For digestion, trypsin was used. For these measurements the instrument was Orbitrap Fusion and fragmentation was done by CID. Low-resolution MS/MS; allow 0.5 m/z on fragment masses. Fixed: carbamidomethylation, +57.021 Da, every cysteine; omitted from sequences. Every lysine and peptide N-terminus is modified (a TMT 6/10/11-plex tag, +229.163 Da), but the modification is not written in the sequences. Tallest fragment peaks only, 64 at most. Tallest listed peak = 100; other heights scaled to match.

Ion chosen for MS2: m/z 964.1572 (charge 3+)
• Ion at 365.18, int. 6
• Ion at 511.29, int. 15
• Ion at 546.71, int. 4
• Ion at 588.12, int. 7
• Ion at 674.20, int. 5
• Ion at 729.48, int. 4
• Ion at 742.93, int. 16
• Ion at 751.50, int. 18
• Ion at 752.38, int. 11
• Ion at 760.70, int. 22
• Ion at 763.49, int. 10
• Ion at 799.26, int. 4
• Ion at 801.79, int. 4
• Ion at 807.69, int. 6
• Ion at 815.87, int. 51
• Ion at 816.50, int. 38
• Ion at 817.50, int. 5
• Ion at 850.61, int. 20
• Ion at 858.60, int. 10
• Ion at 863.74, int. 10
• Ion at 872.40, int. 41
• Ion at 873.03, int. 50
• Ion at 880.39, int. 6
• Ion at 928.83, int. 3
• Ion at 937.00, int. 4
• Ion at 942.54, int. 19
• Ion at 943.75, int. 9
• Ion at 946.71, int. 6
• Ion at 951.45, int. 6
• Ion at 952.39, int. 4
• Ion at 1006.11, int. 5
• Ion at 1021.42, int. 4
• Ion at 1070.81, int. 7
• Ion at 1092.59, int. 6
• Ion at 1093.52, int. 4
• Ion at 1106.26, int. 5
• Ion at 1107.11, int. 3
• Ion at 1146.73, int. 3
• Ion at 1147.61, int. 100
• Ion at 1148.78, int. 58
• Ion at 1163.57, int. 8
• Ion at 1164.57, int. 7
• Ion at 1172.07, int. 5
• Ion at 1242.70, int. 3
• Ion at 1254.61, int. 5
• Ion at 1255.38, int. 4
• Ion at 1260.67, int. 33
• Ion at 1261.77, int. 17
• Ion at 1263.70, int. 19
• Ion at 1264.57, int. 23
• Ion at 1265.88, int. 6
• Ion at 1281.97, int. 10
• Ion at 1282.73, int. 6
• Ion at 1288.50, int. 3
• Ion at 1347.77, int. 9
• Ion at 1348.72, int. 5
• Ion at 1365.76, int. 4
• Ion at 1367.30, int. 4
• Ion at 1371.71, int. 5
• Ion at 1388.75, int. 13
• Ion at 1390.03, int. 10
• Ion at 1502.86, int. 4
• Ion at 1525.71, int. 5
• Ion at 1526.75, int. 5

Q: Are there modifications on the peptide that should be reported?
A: No modifications to list.

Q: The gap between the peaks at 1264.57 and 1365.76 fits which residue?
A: Observed difference: 101.19. Matching residue: threonine (T). Residue mass: 101.05.

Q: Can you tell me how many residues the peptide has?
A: Number of residues: 24.

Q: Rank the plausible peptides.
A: VMQYVNGAATTHQLPVAEAMLTCR (0.99)

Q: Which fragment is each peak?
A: b7^2 511.29, b12-H2O^2 742.93, y6 or b4 751.50, y13^2 763.49, b13^2 815.87, b5 850.61, b14-H2O^2 863.74, b14^2 872.40, y7 880.39, y8 951.45, y8 M+1 952.39, b17^2 1006.11, b8 1092.59, b8 M+1 1093.52, b19^2 1106.26, y10 1147.61, y10 M+1 1148.78, b9 1163.57, y11-H2O 1242.70, y11 1260.67, y11 M+1 1261.77, b10 1264.57, y23^2 1281.97, b11-H2O 1347.77, b11 1365.76, y12-NH3 1371.71, y12 1388.75, b12 1502.86, y13 1525.71, y13 M+1 1526.75

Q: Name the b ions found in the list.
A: b5, b7, b8, b9, b10, b11, b12, b13, b14, b17 and b19.

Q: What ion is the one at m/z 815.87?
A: That peak, m/z 815.87, is b13^2: the first 13 residues (VMQYVNGAATTHQ), charge 2+.

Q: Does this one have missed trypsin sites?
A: Missed cleavages: none.

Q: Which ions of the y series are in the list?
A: y7, y8, y10, y11, y12, y13 and y23.